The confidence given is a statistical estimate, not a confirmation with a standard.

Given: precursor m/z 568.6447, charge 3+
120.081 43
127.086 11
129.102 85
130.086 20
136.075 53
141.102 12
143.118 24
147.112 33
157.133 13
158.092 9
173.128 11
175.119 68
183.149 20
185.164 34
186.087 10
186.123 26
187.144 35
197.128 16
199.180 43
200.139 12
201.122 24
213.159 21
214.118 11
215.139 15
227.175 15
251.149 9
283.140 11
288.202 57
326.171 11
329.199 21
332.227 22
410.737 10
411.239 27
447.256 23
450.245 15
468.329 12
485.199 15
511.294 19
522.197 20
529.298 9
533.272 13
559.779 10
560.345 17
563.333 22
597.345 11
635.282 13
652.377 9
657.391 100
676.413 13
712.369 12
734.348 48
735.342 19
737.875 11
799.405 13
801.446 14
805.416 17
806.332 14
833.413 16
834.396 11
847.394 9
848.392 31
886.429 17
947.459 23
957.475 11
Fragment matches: 158.092 is y1-NH3, 175.119 is y1, 251.149 is b2, 450.245 is b4, 563.333 is b5, 597.345 is y5, 676.413 is b6, 712.369 is y6, 799.405 is y7, 886.429 is y8, 957.475 is y9
Proposed peptide: HIQALLAASSDTALHR
P(correct): 99%
Other contenders: none
Mods: none
Molecular formula: C73H122N24O23
Precursor error: +0.5 ppm
Explained intensity: 14%
Bonds covered: 10 of 15
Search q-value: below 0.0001
Protein: TATA-binding protein interacting (TIP20) domain-containing protein (PTTT1_LOCUS8438, A0A8J9X1Z0)
Organism: Phaeodactylum tricornutum
Residues the ladder does not order: H1-I2, Q3-A4, T12-H15

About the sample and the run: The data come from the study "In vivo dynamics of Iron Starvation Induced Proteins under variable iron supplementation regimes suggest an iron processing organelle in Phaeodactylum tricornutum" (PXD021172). Biological source: Phaeodactylum tricornutum. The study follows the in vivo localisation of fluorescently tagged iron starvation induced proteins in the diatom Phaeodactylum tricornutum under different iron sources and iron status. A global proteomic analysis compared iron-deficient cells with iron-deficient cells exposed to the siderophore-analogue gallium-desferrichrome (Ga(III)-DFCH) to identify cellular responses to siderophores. The peptides result from digestion with trypsin. Spectrometer: Q Exactive Plus.